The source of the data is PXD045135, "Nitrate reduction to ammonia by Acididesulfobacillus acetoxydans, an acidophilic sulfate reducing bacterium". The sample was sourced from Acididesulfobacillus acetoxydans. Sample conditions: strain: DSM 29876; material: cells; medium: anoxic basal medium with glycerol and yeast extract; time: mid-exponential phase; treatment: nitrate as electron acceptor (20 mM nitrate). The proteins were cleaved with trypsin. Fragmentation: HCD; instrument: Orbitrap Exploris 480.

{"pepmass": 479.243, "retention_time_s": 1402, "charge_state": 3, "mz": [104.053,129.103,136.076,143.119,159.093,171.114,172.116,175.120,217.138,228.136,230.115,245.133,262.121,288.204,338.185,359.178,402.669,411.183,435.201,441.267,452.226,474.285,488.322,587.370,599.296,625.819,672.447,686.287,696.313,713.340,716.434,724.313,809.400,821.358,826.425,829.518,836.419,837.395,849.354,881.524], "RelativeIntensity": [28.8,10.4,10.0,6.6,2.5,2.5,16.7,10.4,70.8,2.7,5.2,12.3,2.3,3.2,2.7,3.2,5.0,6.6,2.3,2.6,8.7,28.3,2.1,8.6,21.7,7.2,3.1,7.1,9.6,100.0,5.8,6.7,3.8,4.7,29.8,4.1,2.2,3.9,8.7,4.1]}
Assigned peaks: y1 +R (175.12), y2 +I (288.20), y3 +W (474.29), y4 +I (587.37), y9++ (625.82), b6 (686.29), b7 +Y (849.35), a7 (821.36), imm. Y (136.08), imm. W (159.09)
Sequence: GQDRDNYIWIR, 0.99
Calculated monoisotopic mass: 1434.7004 Da; Cleavages seen: 6 of 10; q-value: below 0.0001; Measured neutral mass: 1434.707 Da; Order taken from the database: G1-Q2, D3-N6